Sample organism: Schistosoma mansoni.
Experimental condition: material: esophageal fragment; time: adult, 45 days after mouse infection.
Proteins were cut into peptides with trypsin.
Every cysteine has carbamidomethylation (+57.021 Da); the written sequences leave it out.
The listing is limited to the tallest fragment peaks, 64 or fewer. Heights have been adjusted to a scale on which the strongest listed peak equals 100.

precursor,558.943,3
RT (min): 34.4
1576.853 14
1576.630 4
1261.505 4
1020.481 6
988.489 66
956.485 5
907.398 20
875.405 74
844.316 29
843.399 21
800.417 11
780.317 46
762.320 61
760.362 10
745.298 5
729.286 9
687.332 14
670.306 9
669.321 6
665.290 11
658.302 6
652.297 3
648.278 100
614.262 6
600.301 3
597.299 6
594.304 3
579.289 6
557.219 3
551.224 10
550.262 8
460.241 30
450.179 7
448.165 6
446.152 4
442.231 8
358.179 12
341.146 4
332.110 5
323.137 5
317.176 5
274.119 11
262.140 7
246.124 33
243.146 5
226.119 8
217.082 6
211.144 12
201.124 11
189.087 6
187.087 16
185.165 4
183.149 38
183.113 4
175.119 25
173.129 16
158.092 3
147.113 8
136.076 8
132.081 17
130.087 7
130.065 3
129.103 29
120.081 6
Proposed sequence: ISEDNKLLNPTCDR
Estimated confidence: confident, 99%
Mods: only the fixed ones
Share of listed intensity explained: 47%
Measured neutral mass: 1673.807 Da
Residues whose order the peaks leave open: I1-S2, E3-K6, C12-D13
Interpreted peaks: 648.278 -> y5; 875.405 -> y7; 988.489 -> y8; 762.320 -> y6; 175.119 -> y1; 173.129 -> a2; 687.332 -> b6; 201.124 -> b2; 800.417 -> b7; 551.224 -> y4; 670.306 -> b6-NH3; 450.179 -> y3; 669.321 -> b6-H2O; 217.082 -> y3-NH3 2+; 332.110 -> SED internal; 745.298 -> y6-NH3; 243.146 -> NK internal; 183.113 -> b2-H2O; 446.152 -> SEDN internal; 158.092 -> y1-NH3